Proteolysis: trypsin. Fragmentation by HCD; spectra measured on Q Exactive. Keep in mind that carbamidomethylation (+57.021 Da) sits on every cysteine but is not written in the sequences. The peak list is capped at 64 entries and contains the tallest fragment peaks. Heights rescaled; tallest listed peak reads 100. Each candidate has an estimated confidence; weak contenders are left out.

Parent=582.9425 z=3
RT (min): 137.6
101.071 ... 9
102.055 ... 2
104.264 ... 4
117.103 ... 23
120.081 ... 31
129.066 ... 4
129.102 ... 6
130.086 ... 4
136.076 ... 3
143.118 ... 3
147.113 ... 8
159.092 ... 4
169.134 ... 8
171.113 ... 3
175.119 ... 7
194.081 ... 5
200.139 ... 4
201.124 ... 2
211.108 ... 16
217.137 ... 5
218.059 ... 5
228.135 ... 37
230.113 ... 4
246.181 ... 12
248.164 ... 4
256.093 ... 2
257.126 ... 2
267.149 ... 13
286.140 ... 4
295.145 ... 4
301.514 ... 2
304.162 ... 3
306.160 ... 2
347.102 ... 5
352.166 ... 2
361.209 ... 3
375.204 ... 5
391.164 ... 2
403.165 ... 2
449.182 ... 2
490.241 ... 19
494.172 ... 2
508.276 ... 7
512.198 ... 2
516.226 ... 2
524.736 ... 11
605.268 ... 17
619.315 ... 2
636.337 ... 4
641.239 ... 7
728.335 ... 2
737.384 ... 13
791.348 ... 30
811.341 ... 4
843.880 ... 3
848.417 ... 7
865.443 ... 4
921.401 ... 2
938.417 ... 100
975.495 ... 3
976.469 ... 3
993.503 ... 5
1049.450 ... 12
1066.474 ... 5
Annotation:
147.113  y1
246.181  y2
361.209  y3
508.276  y4
636.337  y5
737.384  y6
865.443  y7
993.503  y9
295.145  b2
352.166  b3
512.198  b4
641.239  b5
811.341  b7
129.102  y1-H2O
130.086  y1-NH3
619.315  y5-NH3
848.417  y7-NH3
975.495  y9-H2O
976.469  y9-NH3
267.149  a2
257.126  internal GAQ
347.102  internal GCE
391.164  internal QFD
403.165  internal CEL
494.172  internal FGCE
101.071  imm(Q)
102.055  imm(E)
120.081  imm(F)
Peptide call: FFGCELGAQTQFDVK (secure, 99%)
Modifications: only the fixed ones
Mass error: -1.5 ppm
Explained intensity: 32%
Bond coverage: 13 of 14
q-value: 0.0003
Taxon: Gallus gallus
Observed mass: 1745.806 Da
Order taken from the database: none
Further peaks fit a co-eluting peptide: VQFWDWER [z=2] - y1 175.119, b2 228.135, y2 304.162, b3 375.204, y3 490.241, y4 605.268, y5 791.348, y6 938.417, y7 1066.474